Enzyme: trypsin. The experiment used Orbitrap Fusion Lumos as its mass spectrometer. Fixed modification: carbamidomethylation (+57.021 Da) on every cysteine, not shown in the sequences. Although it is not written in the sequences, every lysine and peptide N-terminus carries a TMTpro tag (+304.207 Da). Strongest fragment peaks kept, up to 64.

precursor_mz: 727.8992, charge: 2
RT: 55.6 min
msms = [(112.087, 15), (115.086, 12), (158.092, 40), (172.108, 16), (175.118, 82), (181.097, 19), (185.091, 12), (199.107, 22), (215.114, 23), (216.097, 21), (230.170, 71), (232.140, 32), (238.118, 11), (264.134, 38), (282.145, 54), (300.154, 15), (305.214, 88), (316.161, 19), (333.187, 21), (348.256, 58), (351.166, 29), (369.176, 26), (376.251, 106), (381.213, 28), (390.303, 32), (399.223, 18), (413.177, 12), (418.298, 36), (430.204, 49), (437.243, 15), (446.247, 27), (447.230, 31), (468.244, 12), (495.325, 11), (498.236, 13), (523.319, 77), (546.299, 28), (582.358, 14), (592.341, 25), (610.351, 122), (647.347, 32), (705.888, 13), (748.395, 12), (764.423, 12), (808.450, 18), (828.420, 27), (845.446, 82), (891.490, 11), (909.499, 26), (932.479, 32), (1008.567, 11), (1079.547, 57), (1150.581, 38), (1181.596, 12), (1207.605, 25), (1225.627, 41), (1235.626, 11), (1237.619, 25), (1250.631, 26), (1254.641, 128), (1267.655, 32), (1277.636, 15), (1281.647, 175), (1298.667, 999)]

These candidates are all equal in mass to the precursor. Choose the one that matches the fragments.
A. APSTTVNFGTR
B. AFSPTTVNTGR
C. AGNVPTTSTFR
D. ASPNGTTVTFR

B (AFSPTTVNTGR).

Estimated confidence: 99%
Ion assignments: {"imm. R-NH3": 112.087, "y1-NH3+": 158.092, "y1+": 175.118, "y2-NH3+": 215.114, "y2+": 232.140, "internal-PTT-H2O": 282.145, "internal-PTT": 300.154, "whole tag": 305.214, "y3-NH3+": 316.161, "y3+": 333.187, "a1+": 348.256, "b1+": 376.251, "internal-PTTV": 399.223, "y4-NH3+": 430.204, "y4+": 447.230, "a2+": 495.325, "b2+": 523.319, "y5+": 546.299, "a3+": 582.358, "b3-H2O+": 592.341, "b3+": 610.351, "y6+": 647.347, "y7+": 748.395, "b5+": 808.450, "y8-NH3+": 828.420, "y8+": 845.446, "b6-H2O+": 891.490, "b6+": 909.499, "y9+": 932.479, "b7+": 1008.567, "y10+": 1079.547}